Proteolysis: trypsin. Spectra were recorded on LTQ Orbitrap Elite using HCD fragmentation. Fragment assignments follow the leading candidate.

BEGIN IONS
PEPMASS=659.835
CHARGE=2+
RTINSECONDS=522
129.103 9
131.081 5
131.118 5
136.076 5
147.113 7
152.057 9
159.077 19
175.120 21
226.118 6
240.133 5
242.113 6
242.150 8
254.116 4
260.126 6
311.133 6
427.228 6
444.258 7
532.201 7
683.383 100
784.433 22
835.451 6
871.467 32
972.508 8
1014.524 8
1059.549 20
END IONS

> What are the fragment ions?
m/z 131.081: a2
m/z 159.077: b2
m/z 175.120: y1
m/z 240.133: PAA internal
m/z 242.113: b3-H2O
m/z 260.126: b3
m/z 427.228: y4-NH3
m/z 444.258: y4
m/z 683.383: y7
m/z 784.433: y8
m/z 871.467: y9
m/z 972.508: y10
m/z 1059.549: y11

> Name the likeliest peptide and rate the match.
TGTSTSTPAAPTAR (99%)